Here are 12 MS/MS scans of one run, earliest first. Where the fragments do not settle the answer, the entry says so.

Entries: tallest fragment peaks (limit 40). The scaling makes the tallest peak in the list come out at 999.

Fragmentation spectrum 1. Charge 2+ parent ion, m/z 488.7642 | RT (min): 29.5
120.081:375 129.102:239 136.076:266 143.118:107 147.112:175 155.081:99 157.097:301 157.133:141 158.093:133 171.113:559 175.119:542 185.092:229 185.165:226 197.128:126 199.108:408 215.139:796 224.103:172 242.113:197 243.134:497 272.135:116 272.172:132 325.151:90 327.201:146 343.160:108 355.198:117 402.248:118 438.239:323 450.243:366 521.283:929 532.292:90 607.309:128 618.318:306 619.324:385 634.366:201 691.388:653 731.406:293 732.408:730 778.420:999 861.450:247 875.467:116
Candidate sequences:
#1 TPSGIAGAFR (prob. 0.99)
Fragment annotation: 120.08 Imm-F | 157.10 PS-CO internal | 158.09 y1-NH3+ | 171.11 a2+ | 175.12 y1+ | 185.09 PS internal | 199.11 b2+ | 224.10 PSG-H2O internal | 242.11 PSG internal | 325.15 b4-H2O+ | 343.16 b4+ | 355.20 PSGI internal | 438.24 y9++ | 450.24 y4+ | 521.28 y5+ | 634.37 y6+ | 691.39 y7+ | 778.42 y8+ | 875.47 y9+

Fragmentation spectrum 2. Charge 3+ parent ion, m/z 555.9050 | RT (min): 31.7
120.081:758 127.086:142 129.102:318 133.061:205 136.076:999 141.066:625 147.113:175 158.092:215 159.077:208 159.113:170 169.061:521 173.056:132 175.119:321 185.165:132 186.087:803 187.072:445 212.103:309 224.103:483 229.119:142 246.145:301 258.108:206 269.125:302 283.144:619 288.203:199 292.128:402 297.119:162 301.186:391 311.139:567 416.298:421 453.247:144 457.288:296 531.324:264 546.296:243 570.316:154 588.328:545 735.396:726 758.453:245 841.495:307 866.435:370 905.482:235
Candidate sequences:
#1 DGPNDDGEMFMRPGK (prob. 0.99)
Fragment annotation: 120.08 Imm-F | 129.10 y1-H2O+ | 147.11 y1+ | 173.06 b2+ | 269.13 GPN internal | 301.19 y3+ | 457.29 y4+ | 588.33 y5+ | 735.40 y6+ | 866.44 y7+

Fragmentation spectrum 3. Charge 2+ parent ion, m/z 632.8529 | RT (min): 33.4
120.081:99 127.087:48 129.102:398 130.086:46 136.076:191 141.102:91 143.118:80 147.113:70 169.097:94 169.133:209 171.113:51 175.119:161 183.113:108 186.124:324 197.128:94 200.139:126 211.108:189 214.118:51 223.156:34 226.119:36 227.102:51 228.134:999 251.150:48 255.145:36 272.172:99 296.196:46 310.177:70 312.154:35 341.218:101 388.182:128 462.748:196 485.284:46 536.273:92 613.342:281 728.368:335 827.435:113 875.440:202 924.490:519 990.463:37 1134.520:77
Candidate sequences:
#1 LNIPVN[+0.9840]QVNPR (prob. 0.99)
Fragment annotation: 169.13 PV-CO internal | 175.12 y1+ | 186.12 VN-CO internal | 197.13 PV internal | 200.14 a2+ | 211.11 b2-NH3+ | 214.12 VN internal | 228.13 b2+ | 255.15 y2-NH3+ | 272.17 y2+ | 312.15 PVN[+0.9840] internal | 341.22 b3+ | 462.75 y8++ | 485.28 y4+ | 613.34 y5+ | 728.37 y6+ | 827.44 y7+ | 924.49 y8+

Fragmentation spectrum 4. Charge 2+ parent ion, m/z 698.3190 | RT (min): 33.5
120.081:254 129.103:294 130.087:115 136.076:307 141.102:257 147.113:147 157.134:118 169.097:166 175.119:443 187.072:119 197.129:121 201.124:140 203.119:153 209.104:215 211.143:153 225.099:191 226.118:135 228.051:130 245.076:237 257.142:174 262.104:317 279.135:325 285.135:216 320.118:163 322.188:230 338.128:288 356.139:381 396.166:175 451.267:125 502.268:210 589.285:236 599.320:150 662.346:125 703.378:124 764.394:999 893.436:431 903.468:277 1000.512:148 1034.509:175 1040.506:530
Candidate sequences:
#1 MSHFEPSEYIR (prob. 0.99)
Fragment annotation: 120.08 Imm-F | 136.08 Imm-Y | 175.12 y1+ | 225.10 SH internal | 257.14 HF-CO internal | 285.14 HF internal | 338.13 b3-H2O+ | 356.14 b3+ | 451.27 y3+ | 589.29 y9++ | 764.39 y6+ | 893.44 y7+ | 1040.51 y8+

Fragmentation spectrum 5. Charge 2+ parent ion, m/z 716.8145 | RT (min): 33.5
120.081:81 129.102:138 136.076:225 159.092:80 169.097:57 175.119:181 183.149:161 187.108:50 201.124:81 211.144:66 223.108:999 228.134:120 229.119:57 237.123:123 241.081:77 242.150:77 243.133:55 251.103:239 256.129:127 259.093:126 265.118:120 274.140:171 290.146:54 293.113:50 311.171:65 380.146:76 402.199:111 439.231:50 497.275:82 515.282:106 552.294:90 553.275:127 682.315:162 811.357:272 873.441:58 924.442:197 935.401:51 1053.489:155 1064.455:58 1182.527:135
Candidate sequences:
#1 SYEELEENYTR (prob. 0.99)
Fragment annotation: 136.08 Imm-Y | 175.12 y1+ | 223.11 a2+ | 237.12 YT-CO internal | 241.08 EE-H2O internal | 243.13 EL internal | 251.10 b2+ | 259.09 EE internal | 265.12 YT internal | 293.11 YE internal | 380.15 b3+ | 439.23 y3+ | 553.28 y4+ | 682.32 y5+ | 811.36 y6+ | 924.44 y7+ | 1053.49 y8+ | 1182.53 y9+

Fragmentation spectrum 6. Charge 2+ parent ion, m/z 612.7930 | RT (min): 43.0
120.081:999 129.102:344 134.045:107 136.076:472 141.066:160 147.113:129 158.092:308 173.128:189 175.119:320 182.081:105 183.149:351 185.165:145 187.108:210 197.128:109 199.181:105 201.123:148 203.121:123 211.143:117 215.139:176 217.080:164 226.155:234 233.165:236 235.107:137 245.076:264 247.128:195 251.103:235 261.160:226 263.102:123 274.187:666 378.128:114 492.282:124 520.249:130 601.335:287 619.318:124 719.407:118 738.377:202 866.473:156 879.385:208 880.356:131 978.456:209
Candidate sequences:
#1 FDDPKFEVID (prob. 0.75)
Fragment annotation: 120.08 Imm-F | 134.05 y1+ | 235.11 a2+ | 247.13 y2+ | 263.10 b2+ | 378.13 b3+ | 601.34 PKFEV internal | 879.39 b7+ | 978.46 b8+

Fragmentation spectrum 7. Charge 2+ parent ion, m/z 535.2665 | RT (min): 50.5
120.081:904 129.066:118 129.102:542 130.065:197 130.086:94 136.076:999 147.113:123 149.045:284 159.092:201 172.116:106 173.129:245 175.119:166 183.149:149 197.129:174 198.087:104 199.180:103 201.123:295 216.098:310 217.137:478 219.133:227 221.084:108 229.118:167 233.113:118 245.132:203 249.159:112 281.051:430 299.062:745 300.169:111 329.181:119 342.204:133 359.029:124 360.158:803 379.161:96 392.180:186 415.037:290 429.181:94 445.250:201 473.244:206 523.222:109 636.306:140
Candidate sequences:
#1 MLDLYSQIS (prob. 0.99)
Fragment annotation: 136.08 Imm-Y | 201.12 y2-H2O+ | 217.14 a2+ | 219.13 y2+ | 245.13 b2+ | 329.18 y3-H2O+ | 342.20 LDL internal | 360.16 b3+ | 379.16 YSQ internal | 392.18 DLY internal | 445.25 a4+ | 473.24 b4+ | 636.31 b5+

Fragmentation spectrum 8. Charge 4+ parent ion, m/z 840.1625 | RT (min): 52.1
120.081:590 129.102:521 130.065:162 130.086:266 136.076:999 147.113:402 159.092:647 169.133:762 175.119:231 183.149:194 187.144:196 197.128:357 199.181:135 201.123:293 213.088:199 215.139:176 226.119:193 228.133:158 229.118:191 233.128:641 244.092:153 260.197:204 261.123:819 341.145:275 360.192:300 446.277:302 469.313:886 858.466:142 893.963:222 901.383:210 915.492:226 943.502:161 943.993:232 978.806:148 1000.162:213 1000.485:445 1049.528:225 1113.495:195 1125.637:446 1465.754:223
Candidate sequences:
#1 YPVPVRDDGNM[+15.9949]PDVPSHPQDPLGPSLDWLK (prob. 0.90)
Fragment annotation: 129.10 y1-H2O+ | 130.09 y1-NH3+ | 136.08 Imm-Y | 147.11 y1+ | 159.09 Imm-W | 169.13 PV-CO internal | 197.13 PV internal | 201.12 SL internal | 213.09 PD internal | 226.12 PQ internal | 229.12 LD internal | 233.13 a2+ | 244.09 QD internal | 260.20 y2+ | 261.12 b2+ | 341.15 PQD internal | 360.19 b3+ | 446.28 y3+ | 858.47 y7+ | 893.96 y16++ | 915.49 y8+ | 943.50 y17++ | 1000.16 y27+++ | 1049.53 y19++ | 1125.64 y10+ | 1465.75 y13+

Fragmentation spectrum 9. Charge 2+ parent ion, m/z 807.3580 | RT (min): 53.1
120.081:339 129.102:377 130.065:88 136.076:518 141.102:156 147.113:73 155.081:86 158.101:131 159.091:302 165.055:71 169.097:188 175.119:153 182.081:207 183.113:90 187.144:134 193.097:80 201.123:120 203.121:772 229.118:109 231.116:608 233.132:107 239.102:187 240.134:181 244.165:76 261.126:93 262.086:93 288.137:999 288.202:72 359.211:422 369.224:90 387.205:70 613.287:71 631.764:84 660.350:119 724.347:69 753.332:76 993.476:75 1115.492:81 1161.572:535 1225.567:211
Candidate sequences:
#1 LDWSHNFTNM[+15.9949]LGY (prob. 0.85)
Fragment annotation: 120.08 Imm-F | 136.08 Imm-Y | 159.09 Imm-W | 182.08 y1+ | 201.12 a2+ | 229.12 b2+ | 239.10 y2+ | 387.21 a3+ | 631.76 b10++ | 753.33 b6+ | 1115.49 b9+

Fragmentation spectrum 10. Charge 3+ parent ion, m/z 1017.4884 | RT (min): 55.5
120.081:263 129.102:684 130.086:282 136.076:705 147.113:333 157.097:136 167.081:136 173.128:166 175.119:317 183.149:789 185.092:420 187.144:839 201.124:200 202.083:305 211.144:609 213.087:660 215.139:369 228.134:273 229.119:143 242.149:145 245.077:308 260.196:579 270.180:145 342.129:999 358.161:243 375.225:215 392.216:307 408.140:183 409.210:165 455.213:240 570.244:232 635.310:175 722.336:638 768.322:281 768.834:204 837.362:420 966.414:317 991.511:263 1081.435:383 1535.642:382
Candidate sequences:
#1 TLQKLDEYLNSPLPDEIDEN[+0.9840]SMEDIK (prob. 0.90)
Fragment annotation: 129.10 y1-H2O+ | 130.09 y1-NH3+ | 136.08 Imm-Y | 147.11 y1+ | 157.10 SP-CO internal | 167.08 SP-H2O internal | 183.15 PL-CO internal | 185.09 SP internal | 187.14 a2+ | 201.12 LD-CO internal | 202.08 NS internal | 211.14 PL internal | 213.09 PD internal | 215.14 b2+ | 228.13 LN internal | 229.12 LD internal | 242.15 LQ internal | 245.08 DE internal | 260.20 y2+ | 342.13 PDE internal | 358.16 LDE internal | 375.23 y3+ | 408.14 DEY internal | 455.21 LPDE internal | 570.24 PDEID internal | 635.31 y5+ | 722.34 y6+ | 768.32 y13++ | 837.36 y7+ | 966.41 y8+ | 991.51 b8+ | 1081.44 y9+ | 1535.64 y13+

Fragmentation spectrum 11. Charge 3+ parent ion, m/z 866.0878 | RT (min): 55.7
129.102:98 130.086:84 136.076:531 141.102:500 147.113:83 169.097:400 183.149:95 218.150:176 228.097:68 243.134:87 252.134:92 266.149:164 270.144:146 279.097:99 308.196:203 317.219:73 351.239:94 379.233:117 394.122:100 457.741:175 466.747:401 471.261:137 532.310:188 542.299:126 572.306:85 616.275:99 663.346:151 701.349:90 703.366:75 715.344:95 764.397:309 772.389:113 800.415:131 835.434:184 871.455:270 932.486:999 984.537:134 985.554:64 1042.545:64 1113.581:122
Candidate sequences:
#1 APPIYTEVLEYDDGTPATMSQVAK (prob. 0.99)
Fragment annotation: 129.10 y1-H2O+ | 130.09 y1-NH3+ | 136.08 Imm-Y | 141.10 a2+ | 147.11 y1+ | 169.10 b2+ | 218.15 y2+ | 243.13 LE internal | 252.13 TPA-H2O internal | 266.15 b3+ | 270.14 TPA internal | 279.10 YD internal | 308.20 PPI internal | 317.22 y3+ | 351.24 a4+ | 379.23 b4+ | 394.12 YDD internal | 457.74 y9-H2O++ | 466.75 y9++ | 471.26 PPIY internal | 532.31 y5+ | 542.30 b5+ | 572.31 PPIYT internal | 616.28 PATMSQ internal | 663.35 y6+ | 701.35 PPIYTE internal | 703.37 PIYTEV internal | 764.40 y7+ | 772.39 b7+ | 835.43 y8+ | 871.46 b8+ | 932.49 y9+ | 984.54 b9+ | 1113.58 b10+

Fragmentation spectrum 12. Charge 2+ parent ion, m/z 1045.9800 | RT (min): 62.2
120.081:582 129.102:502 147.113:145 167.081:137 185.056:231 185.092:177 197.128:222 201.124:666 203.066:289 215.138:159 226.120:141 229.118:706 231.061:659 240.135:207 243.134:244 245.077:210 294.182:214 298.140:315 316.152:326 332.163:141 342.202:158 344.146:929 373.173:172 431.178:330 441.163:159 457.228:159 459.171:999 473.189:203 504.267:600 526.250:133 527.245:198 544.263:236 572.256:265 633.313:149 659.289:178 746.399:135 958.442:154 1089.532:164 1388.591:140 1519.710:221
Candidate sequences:
#1 DDIDLSDVELDDLEKDEL (prob. 0.99)
Fragment annotation: 201.12 LS internal | 203.07 a2+ | 229.12 DI internal | 231.06 b2+ | 243.13 y2-H2O+ | 245.08 DE internal | 316.15 a3+ | 342.20 IDL internal | 344.15 b3+ | 373.17 EKD internal | 431.18 a4+ | 441.16 b4-H2O+ | 457.23 DIDL internal | 459.17 b4+ | 473.19 ELDD internal | 504.27 y4+ | 544.26 a5+ | 572.26 b5+ | 633.31 y5+ | 659.29 b6+ | 746.40 y6+ | 958.44 y8-H2O+ | 1089.53 y9+ | 1519.71 y13+

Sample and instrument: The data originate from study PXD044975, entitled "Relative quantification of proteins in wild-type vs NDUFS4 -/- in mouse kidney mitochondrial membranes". Source species: Mus musculus. Recorded for this sample: material: kidney mitochondrial membranes; genotype: wild type; health: healthy; time: age 4-5 weeks. The digestion used trypsin. Acquisition: HCD on Q Exactive HF.